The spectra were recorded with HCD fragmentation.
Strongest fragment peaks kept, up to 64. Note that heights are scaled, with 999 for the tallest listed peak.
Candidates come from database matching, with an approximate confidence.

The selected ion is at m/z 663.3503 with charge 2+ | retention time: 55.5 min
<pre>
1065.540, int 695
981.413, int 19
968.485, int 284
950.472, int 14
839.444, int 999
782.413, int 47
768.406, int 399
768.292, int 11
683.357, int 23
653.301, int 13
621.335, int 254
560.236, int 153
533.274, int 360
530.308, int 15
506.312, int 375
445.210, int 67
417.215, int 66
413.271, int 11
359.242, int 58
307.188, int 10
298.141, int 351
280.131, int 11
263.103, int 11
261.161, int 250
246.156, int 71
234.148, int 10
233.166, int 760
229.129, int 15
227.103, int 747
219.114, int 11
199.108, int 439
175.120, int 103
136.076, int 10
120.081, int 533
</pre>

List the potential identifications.
FLPEAFDFIAR
Estimated confidence: almost certain, 99%

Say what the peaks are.
120.081 → immonium F
175.120 → y1
199.108 → internal PE-28
219.114 → internal AF
227.103 → internal PE
229.129 → y2-17
233.166 → a2
246.156 → y2
261.161 → b2
263.103 → internal FD
280.131 → internal PEA-18
298.141 → internal PEA
359.242 → y3
445.210 → internal PEAF
506.312 → y4
533.274 → y9^2+
560.236 → internal PEAFD
621.335 → y5
768.406 → y6
839.444 → y7
950.472 → y8-18
968.485 → y8
1065.540 → y9

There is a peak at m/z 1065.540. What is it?
m/z 1065.540 = y9; the last 9 residues (PEAFDFIAR), charge 1+.

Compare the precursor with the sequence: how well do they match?
m/z calculated: 663.3481. Resulting error: +3.4 ppm.

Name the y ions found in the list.
y1, y2, y3, y4, y5, y6, y7, y8 and y9.